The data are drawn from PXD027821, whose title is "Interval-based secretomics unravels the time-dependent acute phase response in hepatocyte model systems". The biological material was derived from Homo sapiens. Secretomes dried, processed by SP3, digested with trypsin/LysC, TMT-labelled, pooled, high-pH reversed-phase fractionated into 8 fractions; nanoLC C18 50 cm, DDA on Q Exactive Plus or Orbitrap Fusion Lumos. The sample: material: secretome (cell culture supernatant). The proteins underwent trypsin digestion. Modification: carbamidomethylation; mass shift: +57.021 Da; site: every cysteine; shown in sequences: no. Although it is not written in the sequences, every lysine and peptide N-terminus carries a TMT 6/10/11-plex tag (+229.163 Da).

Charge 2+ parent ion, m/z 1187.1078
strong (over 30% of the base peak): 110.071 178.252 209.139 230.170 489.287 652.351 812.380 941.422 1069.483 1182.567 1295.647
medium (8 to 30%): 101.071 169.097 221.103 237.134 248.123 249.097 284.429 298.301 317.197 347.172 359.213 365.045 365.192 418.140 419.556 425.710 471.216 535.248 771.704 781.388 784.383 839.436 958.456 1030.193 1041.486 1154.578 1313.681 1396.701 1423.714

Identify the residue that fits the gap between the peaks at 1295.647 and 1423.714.
The distance between the peaks is 128.067, which fits the residue mass of glutamine (Q), 128.059.

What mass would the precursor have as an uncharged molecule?
M = (m/z − 1.00728) × 2 = 2372.201 Da.

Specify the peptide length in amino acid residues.
A total of 19 residues.

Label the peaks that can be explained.
m/z 101.071: imm. Q
m/z 110.071: imm. H
m/z 169.097: PA internal
m/z 209.139: HV-CO internal
m/z 230.170: whole tag
m/z 237.134: HV internal
m/z 248.123: y2
m/z 365.192: QHV internal
m/z 418.140: CEQ internal
m/z 489.287: b3
m/z 652.351: b4
m/z 784.383: a5
m/z 812.380: b5
m/z 941.422: b6
m/z 1041.486: a7
m/z 1069.483: b7
m/z 1154.578: a8
m/z 1182.567: b8
m/z 1295.647: b9
m/z 1423.714: b10

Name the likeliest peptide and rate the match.
  SATYCEQLLQHVQAVPATQ 99%

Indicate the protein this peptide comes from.
Dynein axonemal assembly factor 5 (DNAAF5, Q86Y56), residues 837 to 855.